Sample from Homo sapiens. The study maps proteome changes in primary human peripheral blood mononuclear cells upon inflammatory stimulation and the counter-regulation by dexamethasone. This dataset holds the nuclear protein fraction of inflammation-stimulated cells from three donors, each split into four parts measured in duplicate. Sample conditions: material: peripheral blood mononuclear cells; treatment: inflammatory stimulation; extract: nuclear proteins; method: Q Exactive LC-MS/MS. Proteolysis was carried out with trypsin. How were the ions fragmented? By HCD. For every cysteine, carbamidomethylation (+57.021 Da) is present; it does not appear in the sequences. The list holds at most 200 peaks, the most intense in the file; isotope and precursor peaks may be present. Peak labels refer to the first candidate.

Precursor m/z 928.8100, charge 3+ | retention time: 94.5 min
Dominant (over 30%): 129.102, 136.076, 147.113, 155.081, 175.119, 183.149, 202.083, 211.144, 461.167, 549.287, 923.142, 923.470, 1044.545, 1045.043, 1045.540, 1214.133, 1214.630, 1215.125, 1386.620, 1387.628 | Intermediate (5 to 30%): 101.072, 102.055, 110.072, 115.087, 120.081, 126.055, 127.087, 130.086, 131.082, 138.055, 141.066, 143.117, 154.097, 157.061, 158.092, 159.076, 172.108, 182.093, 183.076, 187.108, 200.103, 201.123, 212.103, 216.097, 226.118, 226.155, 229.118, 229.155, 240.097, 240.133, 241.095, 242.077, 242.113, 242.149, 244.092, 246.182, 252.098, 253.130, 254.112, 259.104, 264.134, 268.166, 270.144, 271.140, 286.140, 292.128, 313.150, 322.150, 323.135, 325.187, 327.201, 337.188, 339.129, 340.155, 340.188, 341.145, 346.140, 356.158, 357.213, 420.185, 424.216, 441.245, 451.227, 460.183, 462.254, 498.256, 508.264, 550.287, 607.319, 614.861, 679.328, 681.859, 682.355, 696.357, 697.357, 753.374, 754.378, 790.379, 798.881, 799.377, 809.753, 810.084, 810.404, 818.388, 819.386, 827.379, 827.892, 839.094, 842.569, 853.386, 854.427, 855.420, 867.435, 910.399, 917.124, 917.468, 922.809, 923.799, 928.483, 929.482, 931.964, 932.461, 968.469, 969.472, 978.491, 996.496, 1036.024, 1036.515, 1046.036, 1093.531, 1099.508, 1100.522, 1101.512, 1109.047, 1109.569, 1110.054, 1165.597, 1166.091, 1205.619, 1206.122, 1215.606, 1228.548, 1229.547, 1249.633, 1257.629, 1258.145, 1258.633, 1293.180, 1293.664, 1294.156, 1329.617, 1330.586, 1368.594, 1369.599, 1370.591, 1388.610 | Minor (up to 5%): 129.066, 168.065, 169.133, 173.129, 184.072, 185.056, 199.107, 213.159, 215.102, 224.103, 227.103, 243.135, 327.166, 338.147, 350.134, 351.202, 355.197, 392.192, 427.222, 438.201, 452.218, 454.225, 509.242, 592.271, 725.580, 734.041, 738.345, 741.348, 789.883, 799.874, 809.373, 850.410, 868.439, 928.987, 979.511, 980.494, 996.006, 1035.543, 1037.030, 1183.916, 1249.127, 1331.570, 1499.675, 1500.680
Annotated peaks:
y1 +R 175.119
y5 607.319
y7 +NE 850.410
y8 +K 978.491
y9 +D 1093.531
y10 +R 1249.633
y11++ +L 681.859
y14++ +LEE 867.435
y15++ +E 931.964
y16++ +K 996.006
y17++ +P 1044.545
y18++ +E 1109.047
y19++ +L 1165.597
y20++ +P 1214.133
y21++ +S 1257.629
y22++ +A 1293.180
b2 +QA 200.103
b3 +A 271.140
b7 697.357
b12 1293.664
y1-NH3 158.092
y17-H2O++ 1035.543
y17-NH3++ 1036.024
y20-NH3++ 1205.619
y21-NH3++ 1249.127
b2-H2O 182.093
b2-NH3 183.076
b3-H2O 253.130
b3-NH3 254.112
b4-H2O 340.155
b4-NH3 341.145
b5-NH3 438.201
b7-H2O 679.328
a1 101.072
a2 172.108
p-H2O+++ 922.809
p-NH3+++ 923.142
int. AASP 327.166
int. EPK-H2O 337.188
int. PLE 340.188
int. EPK 355.197
imm(E) 102.055
y11++ M+1 682.355
p-NH3+++ M+1 923.470
p-NH3+++ M+2 923.799
y15++ M+1 932.461
y17++ M+1 1045.043
y17++ M+2 1045.540
y17++ M+3 1046.036
y19++ M+1 1166.091
y20-NH3++ M+1 1206.122
y20++ M+1 1214.630
y20++ M+2 1215.125
Putative peptide: QAASPLEPKELEELRDKNESLTMR (99%)
Error: -1.5 ppm | Backbone bonds with an ion: 17 of 23 | Protein match: Nuclear mitotic apparatus protein 1 (NUMA1, Q14980) | Measured neutral mass: 2783.408 Da | Order not fixed by the main ion series: Q1-A2, L11-E12, N18-E19, S20-M23